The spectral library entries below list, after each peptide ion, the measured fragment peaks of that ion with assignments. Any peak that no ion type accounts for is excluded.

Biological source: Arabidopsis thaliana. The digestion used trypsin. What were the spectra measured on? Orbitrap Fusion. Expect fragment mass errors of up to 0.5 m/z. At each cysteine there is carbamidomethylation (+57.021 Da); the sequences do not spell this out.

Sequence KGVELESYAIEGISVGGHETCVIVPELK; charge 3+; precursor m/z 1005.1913
[260.1] 21 <y2> | [486.3] 100 <y4> | [487.3] 36 <y4 13C> |
[585.3] 15 <y5> | [656.4] 18 <b6> | [906.5] 16 <b8> |
[907.4] 11 <b8 13C> | [977.5] 19 <b9> | [978.6] 32 <b19²⁺> |
[999.6] 19 <parent-H2O³⁺> | [1054.8] 14 <y20²⁺> | [1058.6] 11 <y9> |
[1090.7] 19 <b10> | [1109.2] 21 <b21²⁺> | [1149.7] 17 <b22-H2O²⁺> |
[1158.8] 57 <b22²⁺> | [1201.5] 12 <b11-H2O> | [1215.4] 53 <b23²⁺> |
[1219.6] 10 <b11> | [1264.9] 42 <b24²⁺> | [1276.7] 11 <b12>
Assignment confidence: 0.99

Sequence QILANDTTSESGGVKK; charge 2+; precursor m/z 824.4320
[214.1] 42 <a2> | [242.1] 30 <b2> | [575.4] 21 <y6> |
[704.1] 68 <y14²⁺> | [728.4] 29 <a7> | [791.4] 39 <y8> |
[815.7] 100 <parent-H2O²⁺> | [892.5] 23 <y9> | [993.5] 43 <y10> |
[1108.6] 20 <y11> | [1222.7] 49 <y12> | [1223.7] 22 <y12 13C> |
[1293.7] 51 <y13> | [1294.7] 24 <y13 13C> | [1406.7] 52 <y14> |
[1407.8] 25 <y14 13C>
Assignment confidence: 0.99

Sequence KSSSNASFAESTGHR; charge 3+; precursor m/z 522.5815
[120.3] 17 <F immonium> | [175.1] 40 <y1> | [470.4] 55 <y4> |
[471.3] 19 <y4 13C> | [557.3] 100 <y5> | [558.3] 42 <y5 13C> |
[668.4] 18 <y6-H2O> | [676.0] 20 <y13²⁺> | [686.3] 98 <y6> |
[687.5] 43 <y6 13C> | [757.4] 91 <y7> | [758.4] 32 <y7 13C> |
[809.5] 37 <b8> | [810.5] 22 <b8 13C> | [904.5] 44 <y8> |
[905.4] 22 <y8 13C> | [991.5] 39 <y9>
Assignment confidence: 0.99

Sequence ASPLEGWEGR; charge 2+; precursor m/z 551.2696
[175.1] 12 <y1> | [228.2] 11 <a3> | [232.1] 12 <y2> |
[343.2] 12 <y3-H2O> | [472.4] 31 <y8²⁺> | [555.3] 10 <b6> |
[604.3] 53 <y5> | [605.3] 15 <y5 13C> | [715.3] 10 <y6-H2O> |
[733.3] 100 <y6> | [734.3] 39 <y6 13C> | [846.4] 66 <y7> |
[847.5] 28 <y7 13C> | [943.4] 26 <y8> | [944.5] 16 <y8 13C>
Assignment confidence: 0.99